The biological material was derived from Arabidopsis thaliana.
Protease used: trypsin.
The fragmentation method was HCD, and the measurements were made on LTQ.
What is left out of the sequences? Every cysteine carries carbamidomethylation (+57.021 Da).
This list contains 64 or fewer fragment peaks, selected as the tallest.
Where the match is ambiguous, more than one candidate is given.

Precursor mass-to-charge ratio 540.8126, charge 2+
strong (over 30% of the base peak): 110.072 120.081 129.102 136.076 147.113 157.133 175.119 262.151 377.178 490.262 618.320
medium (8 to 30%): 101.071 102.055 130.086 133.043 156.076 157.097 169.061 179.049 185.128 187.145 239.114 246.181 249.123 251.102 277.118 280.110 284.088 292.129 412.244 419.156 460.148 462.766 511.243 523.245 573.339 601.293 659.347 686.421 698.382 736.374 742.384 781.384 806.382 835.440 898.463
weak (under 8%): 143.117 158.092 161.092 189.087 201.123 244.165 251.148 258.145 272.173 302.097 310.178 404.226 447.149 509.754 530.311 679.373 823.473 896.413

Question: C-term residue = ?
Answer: Lysine, i.e. K.

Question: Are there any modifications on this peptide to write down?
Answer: None to report.

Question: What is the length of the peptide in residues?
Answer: It has 10 residues.

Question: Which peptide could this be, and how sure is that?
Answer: GVTHLNNVVK
ID confidence: 99%

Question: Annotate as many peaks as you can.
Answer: {"y1": 147.11, "y2": 246.18, "y5": 573.34, "y6": 686.42, "y7": 823.47, "y7 2+": 412.24, "y8 2+": 462.77, "b2": 157.10, "b3": 258.15, "b7": 736.37, "b8": 835.44, "y1-NH3": 130.09, "a2": 129.10, "immonium H": 110.07}

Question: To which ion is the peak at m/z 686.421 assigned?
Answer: The peak at m/z 686.421 comes from y6, that is, the last 6 residues (LNNVVK), charge 1+.

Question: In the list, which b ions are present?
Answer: b2, b3, b7 and b8.

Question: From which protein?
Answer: Protein ARABIDOPSIS THALIANA ANTHER 7 (ATA7, F4JL89), residues 57 to 66; the same sequence is also encoded elsewhere (other genes: 2).